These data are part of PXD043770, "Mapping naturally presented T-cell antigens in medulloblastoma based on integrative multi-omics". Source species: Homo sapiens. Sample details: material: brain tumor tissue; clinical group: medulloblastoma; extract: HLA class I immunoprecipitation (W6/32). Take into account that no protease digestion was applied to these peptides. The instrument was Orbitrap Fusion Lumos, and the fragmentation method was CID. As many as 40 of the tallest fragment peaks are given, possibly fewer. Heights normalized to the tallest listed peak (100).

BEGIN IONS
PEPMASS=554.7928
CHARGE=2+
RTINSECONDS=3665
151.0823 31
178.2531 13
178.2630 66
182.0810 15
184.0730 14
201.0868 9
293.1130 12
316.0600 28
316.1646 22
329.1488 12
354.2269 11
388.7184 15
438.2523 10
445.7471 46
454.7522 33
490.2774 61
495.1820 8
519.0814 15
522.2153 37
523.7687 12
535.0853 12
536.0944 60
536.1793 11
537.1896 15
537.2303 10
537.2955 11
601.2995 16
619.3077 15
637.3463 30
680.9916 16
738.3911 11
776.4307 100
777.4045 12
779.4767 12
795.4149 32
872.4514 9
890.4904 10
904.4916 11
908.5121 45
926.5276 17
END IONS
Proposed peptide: AELGTFPRAF
Match probability: 99%
Modifications: none | Chemical formula: C52H77N13O14 | Calculated mass: 1107.5713 Da | Error: -0.2 ppm | Bonds covered: 5 of 9 | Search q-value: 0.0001 | From protein: Biogenesis of lysosome-related organelles complex 1 subunit 4 (BLOC1S4, Q9NUP1) | Observed mass: 1107.571 Da
Fragment annotation:
201.0868 → b2
445.7471 → y8-H2O^2
454.7522 → y8^2
490.2774 → y4
601.2995 → b6-H2O
619.3077 → b6
637.3463 → y5
738.3911 → y6
777.4045 → y7-H2O
795.4149 → y7
890.4904 → y8-H2O